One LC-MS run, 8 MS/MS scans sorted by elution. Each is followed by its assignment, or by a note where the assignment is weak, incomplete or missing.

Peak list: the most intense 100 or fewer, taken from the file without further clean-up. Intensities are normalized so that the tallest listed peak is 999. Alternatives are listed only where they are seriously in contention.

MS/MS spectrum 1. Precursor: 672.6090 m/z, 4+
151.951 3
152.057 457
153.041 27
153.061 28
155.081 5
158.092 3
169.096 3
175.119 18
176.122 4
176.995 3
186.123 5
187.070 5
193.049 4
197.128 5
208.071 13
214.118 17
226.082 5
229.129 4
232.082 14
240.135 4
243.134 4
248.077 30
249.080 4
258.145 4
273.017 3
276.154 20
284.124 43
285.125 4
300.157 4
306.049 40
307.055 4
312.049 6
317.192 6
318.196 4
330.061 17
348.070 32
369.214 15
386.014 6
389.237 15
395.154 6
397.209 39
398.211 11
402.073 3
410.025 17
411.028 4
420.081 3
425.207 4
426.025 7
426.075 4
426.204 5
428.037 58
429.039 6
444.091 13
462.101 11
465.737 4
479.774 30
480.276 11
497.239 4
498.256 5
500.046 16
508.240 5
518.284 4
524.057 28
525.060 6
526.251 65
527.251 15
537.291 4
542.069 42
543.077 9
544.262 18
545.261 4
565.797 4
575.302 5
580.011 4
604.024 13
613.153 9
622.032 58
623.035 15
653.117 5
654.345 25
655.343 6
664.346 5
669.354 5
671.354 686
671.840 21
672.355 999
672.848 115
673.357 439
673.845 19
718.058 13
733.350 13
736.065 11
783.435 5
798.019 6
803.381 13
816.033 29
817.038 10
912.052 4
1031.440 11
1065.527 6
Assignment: unassigned

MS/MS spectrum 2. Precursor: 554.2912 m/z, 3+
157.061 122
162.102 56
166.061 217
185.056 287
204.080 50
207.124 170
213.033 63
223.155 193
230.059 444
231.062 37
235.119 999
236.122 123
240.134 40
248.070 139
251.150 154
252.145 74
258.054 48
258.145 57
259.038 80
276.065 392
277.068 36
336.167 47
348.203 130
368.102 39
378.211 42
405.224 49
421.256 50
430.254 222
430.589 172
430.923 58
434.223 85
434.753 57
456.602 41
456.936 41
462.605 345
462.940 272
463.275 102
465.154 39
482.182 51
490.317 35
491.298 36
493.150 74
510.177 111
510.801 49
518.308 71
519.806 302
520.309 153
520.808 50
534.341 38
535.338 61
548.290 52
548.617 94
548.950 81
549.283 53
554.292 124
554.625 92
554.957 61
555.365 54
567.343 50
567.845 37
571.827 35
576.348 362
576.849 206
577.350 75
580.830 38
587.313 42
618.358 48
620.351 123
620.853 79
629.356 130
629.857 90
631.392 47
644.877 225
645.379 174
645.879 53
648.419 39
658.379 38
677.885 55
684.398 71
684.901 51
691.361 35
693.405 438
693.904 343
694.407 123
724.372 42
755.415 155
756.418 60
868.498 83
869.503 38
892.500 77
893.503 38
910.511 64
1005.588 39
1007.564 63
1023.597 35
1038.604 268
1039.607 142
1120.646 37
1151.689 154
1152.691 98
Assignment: unidentified

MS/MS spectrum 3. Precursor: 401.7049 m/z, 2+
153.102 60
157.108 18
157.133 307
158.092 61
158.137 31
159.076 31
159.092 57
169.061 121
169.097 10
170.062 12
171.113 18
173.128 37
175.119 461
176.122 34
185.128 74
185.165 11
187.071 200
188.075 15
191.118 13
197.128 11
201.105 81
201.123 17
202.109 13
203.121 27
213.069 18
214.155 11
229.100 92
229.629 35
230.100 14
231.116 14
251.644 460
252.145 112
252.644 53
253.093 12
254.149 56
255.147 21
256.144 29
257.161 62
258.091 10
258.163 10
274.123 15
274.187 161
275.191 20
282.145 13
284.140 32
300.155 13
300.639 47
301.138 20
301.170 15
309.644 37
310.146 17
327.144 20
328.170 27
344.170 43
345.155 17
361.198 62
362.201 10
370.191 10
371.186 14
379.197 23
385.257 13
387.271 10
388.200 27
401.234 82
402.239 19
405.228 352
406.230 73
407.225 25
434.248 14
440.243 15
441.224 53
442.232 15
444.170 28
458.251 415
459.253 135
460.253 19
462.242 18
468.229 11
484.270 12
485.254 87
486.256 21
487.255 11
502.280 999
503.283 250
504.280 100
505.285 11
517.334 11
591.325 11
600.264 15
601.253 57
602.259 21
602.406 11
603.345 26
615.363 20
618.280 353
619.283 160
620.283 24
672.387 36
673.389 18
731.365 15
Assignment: ADLDNVR 35%; else ADIDNVR 35%
Fragment annotation (top candidate):
- 175.12: y1
- 274.19: y2
- 731.37: y6
- 187.07: b2
- 300.16: b3
- 157.11: y1-18
- 158.09: y1-17
- 257.16: y2-17
- 169.06: b2-18
- 282.15: b3-18
- 159.08: a2
- 442.23: int. LDNV
- 170.06: b2-18 M+1
- 176.12: y1 M+1
- 188.08: b2 M+1
- 258.16: y2-17 M+1
- 275.19: y2 M+1
Probable second peptide in the scan: EGLPMVR, charge 2, m/z 401.22; its peaks: y3 405.23, y4 502.28, y5 615.36, y6 672.39

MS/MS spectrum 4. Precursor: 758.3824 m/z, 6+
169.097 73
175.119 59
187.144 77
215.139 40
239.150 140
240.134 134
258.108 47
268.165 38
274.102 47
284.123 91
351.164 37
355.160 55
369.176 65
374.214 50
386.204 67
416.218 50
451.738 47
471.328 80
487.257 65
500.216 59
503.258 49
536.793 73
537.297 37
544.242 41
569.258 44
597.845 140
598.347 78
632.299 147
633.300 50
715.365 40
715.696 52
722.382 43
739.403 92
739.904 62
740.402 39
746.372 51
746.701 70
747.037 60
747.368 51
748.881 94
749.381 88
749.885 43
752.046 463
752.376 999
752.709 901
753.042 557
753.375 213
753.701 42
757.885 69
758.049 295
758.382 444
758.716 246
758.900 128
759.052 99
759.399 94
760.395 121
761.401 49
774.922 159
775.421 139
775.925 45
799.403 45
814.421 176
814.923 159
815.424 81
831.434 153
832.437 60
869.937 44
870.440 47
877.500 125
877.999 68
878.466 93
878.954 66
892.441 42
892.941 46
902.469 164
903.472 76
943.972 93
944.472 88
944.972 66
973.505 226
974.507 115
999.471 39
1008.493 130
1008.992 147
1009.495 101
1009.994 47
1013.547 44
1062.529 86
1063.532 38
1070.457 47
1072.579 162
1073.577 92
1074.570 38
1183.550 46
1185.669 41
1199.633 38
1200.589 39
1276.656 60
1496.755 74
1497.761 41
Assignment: none found

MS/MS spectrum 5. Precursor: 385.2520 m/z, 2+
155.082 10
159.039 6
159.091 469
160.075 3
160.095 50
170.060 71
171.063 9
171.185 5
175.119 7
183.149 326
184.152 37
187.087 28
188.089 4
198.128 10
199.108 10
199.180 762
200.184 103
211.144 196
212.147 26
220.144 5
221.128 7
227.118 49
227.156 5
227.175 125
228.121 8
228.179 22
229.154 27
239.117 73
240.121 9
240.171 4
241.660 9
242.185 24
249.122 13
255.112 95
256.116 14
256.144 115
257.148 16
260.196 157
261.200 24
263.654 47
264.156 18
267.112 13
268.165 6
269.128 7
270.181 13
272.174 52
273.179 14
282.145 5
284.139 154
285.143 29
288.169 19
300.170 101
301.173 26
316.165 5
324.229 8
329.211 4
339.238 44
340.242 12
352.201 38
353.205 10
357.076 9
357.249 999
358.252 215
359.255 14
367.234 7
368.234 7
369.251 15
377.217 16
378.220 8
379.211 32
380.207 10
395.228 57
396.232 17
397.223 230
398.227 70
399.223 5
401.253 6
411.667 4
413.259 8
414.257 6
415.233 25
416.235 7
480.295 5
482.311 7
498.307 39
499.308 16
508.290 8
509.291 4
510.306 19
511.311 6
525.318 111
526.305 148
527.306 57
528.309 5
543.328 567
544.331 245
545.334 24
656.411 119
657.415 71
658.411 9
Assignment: LLTGLPR 15%; else ILTGLPR 15%
Fragment annotation (top candidate):
- 175.12: y1
- 272.17: y2
- 543.33: y5
- 656.41: y6
- 227.18: b2
- 368.23: y3-17
- 525.32: y5-18
- 526.31: y5-17
- 263.65: y5-17^2
- 367.23: b4-18
- 199.18: a2
- 268.17: int. GLP
- 200.18: a2 M+1
- 228.18: b2 M+1
- 264.16: y5-17^2 M+1
- 273.18: y2 M+1
- 527.31: y5-17 M+1
- 528.31: y5-17 M+2
- 544.33: y5 M+1
- 545.33: y5 M+2
- 657.42: y6 M+1

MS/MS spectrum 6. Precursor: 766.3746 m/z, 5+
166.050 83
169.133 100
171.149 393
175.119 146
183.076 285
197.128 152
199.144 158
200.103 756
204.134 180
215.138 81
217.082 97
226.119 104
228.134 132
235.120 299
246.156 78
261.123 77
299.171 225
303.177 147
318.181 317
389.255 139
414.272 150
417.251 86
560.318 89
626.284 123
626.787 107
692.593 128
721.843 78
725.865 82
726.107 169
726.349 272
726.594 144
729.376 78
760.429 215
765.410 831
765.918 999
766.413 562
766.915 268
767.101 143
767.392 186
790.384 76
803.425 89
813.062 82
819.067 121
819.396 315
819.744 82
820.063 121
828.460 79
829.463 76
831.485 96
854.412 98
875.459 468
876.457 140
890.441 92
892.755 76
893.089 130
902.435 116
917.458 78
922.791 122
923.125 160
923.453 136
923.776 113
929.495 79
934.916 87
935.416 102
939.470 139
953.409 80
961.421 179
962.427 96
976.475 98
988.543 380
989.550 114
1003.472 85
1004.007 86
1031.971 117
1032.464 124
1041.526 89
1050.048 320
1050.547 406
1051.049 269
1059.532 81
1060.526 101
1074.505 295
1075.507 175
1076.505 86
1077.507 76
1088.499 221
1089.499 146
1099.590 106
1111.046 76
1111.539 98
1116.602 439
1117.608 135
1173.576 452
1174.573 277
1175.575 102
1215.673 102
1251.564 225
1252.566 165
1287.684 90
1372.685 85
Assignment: no reliable match

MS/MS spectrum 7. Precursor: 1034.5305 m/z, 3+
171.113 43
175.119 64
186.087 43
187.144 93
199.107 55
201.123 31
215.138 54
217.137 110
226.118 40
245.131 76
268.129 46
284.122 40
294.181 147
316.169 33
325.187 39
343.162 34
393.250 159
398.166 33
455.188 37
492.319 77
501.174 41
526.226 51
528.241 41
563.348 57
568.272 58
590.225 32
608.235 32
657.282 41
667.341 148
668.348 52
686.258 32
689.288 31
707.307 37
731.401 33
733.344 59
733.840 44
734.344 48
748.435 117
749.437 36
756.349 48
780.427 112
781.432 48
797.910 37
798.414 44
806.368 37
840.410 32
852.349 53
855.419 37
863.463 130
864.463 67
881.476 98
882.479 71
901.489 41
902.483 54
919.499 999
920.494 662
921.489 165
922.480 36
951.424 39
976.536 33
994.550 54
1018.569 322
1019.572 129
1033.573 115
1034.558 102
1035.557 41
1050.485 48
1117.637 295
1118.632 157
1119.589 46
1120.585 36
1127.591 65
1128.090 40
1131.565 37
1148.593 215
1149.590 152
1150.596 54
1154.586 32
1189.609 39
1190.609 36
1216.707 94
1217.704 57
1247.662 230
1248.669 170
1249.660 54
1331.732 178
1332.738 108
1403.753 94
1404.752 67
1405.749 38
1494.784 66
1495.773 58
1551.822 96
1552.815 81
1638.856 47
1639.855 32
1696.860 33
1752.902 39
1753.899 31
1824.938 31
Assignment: unknown
Seems to contain ions of: MLAGGSGYDVVVPTGTFLQR, charge 2, m/z 1034.53; its peaks: y1 175.12, b2 245.13, b3 316.17, y8 919.50, b10 951.42, y9 1018.57, y10 1117.64, y11 1216.71, y12 1331.73, y14 1551.82, y15 1638.86, y17 1752.90

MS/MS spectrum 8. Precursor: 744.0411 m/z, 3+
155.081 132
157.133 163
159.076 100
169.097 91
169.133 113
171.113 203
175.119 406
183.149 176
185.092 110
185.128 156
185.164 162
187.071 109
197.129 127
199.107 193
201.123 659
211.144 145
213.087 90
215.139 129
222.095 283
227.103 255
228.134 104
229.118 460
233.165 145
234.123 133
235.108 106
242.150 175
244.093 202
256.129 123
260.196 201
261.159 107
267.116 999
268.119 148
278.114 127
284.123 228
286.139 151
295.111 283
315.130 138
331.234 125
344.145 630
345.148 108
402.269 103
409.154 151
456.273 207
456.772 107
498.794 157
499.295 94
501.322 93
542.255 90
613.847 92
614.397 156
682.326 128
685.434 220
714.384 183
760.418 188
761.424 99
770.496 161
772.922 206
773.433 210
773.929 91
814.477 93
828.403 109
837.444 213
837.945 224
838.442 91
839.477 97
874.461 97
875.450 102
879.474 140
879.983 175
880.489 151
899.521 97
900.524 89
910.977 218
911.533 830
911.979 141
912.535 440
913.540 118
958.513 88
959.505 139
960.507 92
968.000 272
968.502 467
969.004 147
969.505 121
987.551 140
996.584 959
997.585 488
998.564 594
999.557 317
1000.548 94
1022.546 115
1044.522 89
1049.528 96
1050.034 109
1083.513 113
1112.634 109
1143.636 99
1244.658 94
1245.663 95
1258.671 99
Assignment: unassigned

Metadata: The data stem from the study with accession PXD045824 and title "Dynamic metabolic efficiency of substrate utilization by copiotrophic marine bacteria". The study's record names Alteromonas macleodii and Ruegeria pomeroyi DSS-3. Experimental condition: strain: DSS-3; material: cells; medium: glucose + acetate. Protease: trypsin. Mass spectrometer used: Orbitrap Fusion.